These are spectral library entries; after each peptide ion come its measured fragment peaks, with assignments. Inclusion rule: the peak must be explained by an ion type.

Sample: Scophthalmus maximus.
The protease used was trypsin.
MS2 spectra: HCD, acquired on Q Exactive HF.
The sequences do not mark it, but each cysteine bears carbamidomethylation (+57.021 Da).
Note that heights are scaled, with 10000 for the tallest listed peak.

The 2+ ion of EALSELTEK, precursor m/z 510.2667
-----
129.102 1038 (y1-H2O)
130.086 498 (y1-NH3)
147.113 1356 (y1)
173.092 2228 (a2)
173.128 851 (LS-CO internal)
183.076 1470 (b2-H2O)
199.072 638 (SE-H2O internal)
201.087 2003 (b2)
201.123 701 (LS internal)
217.082 661 (SE internal)
258.144 572 (y2-H2O)
276.155 859 (y2)
296.160 793 (b3-H2O)
377.202 1973 (y3)
383.193 593 (b4-H2O)
410.227 519 (y7++)
490.287 2313 (y4)
601.320 629 (y5-H2O)
619.329 2769 (y5)
688.350 874 (y6-H2O)
706.361 10000 (y6)
819.446 3186 (y7)
890.479 707 (y8)
-----
Est. probability: 99%

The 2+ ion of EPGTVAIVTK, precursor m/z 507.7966
-----
129.102 5382 (y1-H2O)
130.087 3707 (y1-NH3)
147.113 7312 (y1)
209.092 5590 (b2-H2O)
248.161 3533 (y2)
347.228 5391 (y3)
367.163 3090 (b4-H2O)
531.350 10000 (y5)
630.417 5028 (y6)
788.487 4221 (y8)
-----
Est. probability: 99%

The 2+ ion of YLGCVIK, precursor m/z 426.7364
-----
129.102 493 (y1-H2O)
130.086 318 (y1-NH3)
136.076 10000 (Imm-Y)
147.113 786 (y1)
218.060 536 (GC internal)
249.160 4229 (a2)
260.197 972 (y2)
277.156 587 (b2)
317.128 1490 (GCV internal)
331.145 366 (LGC internal)
359.265 273 (y3)
430.215 484 (LGCV internal)
519.296 245 (y4)
576.317 6133 (y5)
689.402 2761 (y6)
-----
Est. probability: 99%